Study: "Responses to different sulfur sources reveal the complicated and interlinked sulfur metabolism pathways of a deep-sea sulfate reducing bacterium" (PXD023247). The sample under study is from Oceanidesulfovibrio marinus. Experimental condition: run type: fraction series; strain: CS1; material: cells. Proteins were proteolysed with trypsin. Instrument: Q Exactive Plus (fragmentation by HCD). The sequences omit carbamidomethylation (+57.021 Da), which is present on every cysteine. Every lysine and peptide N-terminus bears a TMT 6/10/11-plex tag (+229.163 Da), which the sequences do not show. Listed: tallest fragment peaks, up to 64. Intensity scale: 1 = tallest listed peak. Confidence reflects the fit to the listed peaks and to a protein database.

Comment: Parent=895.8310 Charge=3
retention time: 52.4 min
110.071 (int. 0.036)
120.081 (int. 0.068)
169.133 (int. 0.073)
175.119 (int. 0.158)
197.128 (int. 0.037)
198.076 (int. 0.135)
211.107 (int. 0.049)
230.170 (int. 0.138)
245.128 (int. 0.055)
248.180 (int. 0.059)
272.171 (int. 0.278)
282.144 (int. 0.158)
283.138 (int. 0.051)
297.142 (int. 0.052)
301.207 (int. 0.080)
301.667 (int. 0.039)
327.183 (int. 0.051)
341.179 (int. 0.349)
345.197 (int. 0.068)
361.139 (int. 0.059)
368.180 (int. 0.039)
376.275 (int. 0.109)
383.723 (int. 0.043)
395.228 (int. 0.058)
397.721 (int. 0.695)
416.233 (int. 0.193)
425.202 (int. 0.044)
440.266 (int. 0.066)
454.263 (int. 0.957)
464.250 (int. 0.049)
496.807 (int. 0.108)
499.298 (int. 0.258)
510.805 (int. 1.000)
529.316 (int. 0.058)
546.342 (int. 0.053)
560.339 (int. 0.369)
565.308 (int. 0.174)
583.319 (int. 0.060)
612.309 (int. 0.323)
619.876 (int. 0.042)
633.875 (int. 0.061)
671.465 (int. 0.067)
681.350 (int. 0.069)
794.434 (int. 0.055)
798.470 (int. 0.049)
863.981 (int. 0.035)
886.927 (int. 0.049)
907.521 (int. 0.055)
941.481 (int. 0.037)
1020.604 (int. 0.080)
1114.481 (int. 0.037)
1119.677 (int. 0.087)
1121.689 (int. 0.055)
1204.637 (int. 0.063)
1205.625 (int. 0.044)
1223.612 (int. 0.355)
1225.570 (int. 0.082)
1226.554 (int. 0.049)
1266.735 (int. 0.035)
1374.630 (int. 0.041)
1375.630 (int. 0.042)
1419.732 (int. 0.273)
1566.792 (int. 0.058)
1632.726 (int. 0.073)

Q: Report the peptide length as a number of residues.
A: Its length is 23 residues.

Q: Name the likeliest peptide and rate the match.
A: N[Deamidated]QAHLLLVFPVPGQAQQDGPGLR - high

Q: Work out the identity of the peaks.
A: 110.071 Imm-H, 120.081 Imm-F, 169.133 int PV-CO, 175.119 y1, 197.128 int PV, 230.170 intact tag, 245.128 int FP, 283.138 int PGQ, 341.179 b4 2+, 345.197 b1, 397.721 b5 2+, 454.263 b6 2+, 499.298 y5, 510.805 b7 2+, 560.339 b8 2+, 612.309 y12 2+, 633.875 b9 2+, 681.350 b4, 794.434 b5, 907.521 b6, 941.481 y9, 1020.604 b7, 1119.677 b8, 1223.612 y12, 1266.735 b9, 1419.732 y14, 1566.792 y15

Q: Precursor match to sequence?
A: That is an error of +4.1 ppm, since the calculated m/z is 895.8273.